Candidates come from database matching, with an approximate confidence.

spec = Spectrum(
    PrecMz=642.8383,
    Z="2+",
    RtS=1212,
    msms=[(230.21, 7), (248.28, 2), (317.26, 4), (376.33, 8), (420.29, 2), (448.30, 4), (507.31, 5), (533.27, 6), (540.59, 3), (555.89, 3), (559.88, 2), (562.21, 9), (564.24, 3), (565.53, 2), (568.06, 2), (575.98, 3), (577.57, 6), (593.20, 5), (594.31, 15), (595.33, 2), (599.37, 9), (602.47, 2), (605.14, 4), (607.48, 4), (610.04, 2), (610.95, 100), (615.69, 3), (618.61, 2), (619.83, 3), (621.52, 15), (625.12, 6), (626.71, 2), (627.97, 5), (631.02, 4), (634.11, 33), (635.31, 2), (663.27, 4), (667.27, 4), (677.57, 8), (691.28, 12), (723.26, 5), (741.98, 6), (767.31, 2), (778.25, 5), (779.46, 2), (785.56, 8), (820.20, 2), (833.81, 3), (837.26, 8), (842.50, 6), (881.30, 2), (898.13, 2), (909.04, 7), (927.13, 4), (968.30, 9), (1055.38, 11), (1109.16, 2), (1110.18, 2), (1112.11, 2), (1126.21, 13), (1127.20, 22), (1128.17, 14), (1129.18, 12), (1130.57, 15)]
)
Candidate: (tmt)-SMNESMK(tmt) - secure, 99%
Mods: a TMT 6/10/11-plex tag on the N-terminus and a TMT 6/10/11-plex tag on K7 | Molecular formula: C47[13C]8H95N11[15N]2O17S2 | Precursor mass error: +0.1 ppm | Intensity explained: 26% | Bond coverage: 6 of 6 | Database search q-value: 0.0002 | Source protein: Plasminogen receptor (KT) (PLGRKT, Q9HBL7) | Protein's organism: Homo sapiens | Measured neutral mass: 1283.662 Da | Residues whose order the peaks leave open: none
Interpreted peaks:
mz,ion
317.26,b1
376.33,y1
448.30,b2
507.31,y2
562.21,b3
594.31,y3
595.33,y3 iso1
634.11,precursor-H2O^2
663.27,a4
691.28,b4
723.26,y4
778.25,b5
837.26,y5
968.30,y6

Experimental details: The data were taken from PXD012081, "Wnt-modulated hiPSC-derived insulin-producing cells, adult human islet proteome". Sample species: Homo sapiens. Conditions of this sample: run type: fraction series; material: hiPSC-derived pancreatic endocrine cells and adult pancreatic islets (mixed in TMT pool); extract: basic pH reversed-phase peptide fraction. The proteins underwent trypsin digestion. The instrument in this experiment was Orbitrap Fusion; ions were fragmented by CID. Fragment tolerance: 0.5 m/z.